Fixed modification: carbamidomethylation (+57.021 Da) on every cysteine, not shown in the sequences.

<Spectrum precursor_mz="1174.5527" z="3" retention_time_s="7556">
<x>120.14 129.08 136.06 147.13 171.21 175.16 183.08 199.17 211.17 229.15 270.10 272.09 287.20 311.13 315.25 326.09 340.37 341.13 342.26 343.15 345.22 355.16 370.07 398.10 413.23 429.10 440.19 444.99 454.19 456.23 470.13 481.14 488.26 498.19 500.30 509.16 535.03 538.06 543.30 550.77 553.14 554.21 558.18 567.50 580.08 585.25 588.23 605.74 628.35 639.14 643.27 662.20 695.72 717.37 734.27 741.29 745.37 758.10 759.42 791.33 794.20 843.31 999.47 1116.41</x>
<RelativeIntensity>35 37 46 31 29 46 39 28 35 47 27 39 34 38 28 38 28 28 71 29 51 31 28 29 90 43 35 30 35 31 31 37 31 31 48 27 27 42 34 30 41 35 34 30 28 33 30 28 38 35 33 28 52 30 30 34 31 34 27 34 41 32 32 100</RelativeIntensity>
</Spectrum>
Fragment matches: 175.16 -> y1 +R; 272.09 -> y2 +P; 500.30 -> y4 +NN; 628.35 -> y5 +Q; 791.33 -> y6 +Y; 1116.41 -> y9 +PEV; 481.14 -> b4; 639.14 -> b6 +AS; 734.27 -> b7-H2O; 120.14 -> immonium F; 136.06 -> immonium Y
Call: FMSDASIYAYLSMEQAVADAGLAPEVYQNNPR
Confidence: 0.90
PTMs: none; Chemical formula: C155H233N39O51S2; Theoretical neutral mass: 3520.6279 Da; Share of listed intensity explained: 21%; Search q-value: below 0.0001

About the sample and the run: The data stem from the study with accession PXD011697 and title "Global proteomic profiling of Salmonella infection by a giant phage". Species: Salmonella phage SPN3US. Sample conditions: material: cells; medium: M9CA medium with glucose. Cleaved with trypsin. Measurements were performed with Orbitrap Fusion Lumos as the instrument. Fragment m/z values are accurate only to about 0.5.